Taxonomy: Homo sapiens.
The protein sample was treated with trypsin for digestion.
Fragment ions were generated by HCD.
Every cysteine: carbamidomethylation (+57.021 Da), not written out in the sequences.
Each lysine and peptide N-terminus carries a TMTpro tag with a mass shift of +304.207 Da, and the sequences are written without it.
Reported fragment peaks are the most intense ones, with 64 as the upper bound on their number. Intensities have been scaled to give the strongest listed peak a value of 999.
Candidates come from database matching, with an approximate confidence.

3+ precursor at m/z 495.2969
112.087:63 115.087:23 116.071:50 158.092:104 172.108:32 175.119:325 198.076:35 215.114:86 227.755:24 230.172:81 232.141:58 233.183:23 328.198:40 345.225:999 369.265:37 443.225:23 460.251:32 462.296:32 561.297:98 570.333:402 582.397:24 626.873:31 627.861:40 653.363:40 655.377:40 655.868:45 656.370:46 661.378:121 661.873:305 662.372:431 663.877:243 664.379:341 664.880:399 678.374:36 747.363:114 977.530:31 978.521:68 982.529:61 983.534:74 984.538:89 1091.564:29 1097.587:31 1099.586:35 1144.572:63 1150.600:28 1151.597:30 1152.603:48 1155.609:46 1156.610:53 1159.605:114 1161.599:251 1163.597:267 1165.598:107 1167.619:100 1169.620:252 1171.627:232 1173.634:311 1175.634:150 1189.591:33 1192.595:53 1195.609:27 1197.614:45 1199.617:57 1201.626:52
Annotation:
112.09,immonium R-NH3
158.09,y1-NH3
175.12,y1
215.11,y2-NH3
232.14,y2
328.20,y3-NH3
345.23,y3
369.27,b1(2+)
443.23,y4-NH3
460.25,y4
462.30,b3(2+)
561.30,y5
570.33,b5(2+)
626.87,b6(2+)
655.38,b7(2+)
747.36,y7
Assignment: KGETDIGR
Conf.: 99%
Molecular formula: C51[13C]14H112N14[15N]4O20 | Share of listed intensity explained: 33% | Backbone bonds with an ion: 6 of 7 | Stretches of unproven order: G2-E3